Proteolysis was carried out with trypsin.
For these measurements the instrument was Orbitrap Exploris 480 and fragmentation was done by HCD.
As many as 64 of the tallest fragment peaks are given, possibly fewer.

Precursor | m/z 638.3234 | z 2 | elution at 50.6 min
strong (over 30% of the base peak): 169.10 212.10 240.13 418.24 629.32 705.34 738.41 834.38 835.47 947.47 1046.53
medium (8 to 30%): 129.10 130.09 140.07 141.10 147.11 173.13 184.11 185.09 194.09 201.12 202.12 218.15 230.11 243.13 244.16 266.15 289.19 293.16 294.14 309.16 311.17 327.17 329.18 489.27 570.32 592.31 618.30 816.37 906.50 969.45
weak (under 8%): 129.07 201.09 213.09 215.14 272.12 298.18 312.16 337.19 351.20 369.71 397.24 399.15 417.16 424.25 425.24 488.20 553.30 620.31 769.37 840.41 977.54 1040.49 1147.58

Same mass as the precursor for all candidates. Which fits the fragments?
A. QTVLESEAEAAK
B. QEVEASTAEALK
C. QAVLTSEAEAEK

Option A.

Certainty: very strong
Fragment ions:
m/z 834.38: y(8)
m/z 705.34: y(7)
m/z 947.47: y(9)
m/z 629.32: prec-H2O(2+)
m/z 1046.53: y(10)
m/z 212.10: b(2)-H2O
m/z 289.19: y(3)
m/z 311.17: b(3)-H2O
m/z 230.11: b(2)
m/z 489.27: y(5)
m/z 147.11: y(1)
m/z 218.15: y(2)
m/z 816.37: y(8)-H2O
m/z 969.45: b(9)-H2O
m/z 129.10: y(1)-H2O
m/z 202.12: a(2)
m/z 201.12: y(2)-NH3
m/z 243.13: internal LE
m/z 130.09: y(1)-NH3
m/z 329.18: b(3)
m/z 618.30: y(6)
m/z 840.41: b(8)-H2O
m/z 312.16: b(3)-NH3
m/z 1040.49: b(10)-H2O
m/z 213.09: b(2)-NH3
m/z 201.09: internal EA
m/z 425.24: b(4)-NH3
m/z 1147.58: y(11)
m/z 553.30: b(5)-H2O
m/z 272.12: internal AEA
m/z 424.25: b(4)-H2O
m/z 215.14: internal LE-CO
m/z 769.37: b(7)-H2O
m/z 417.16: internal ESEA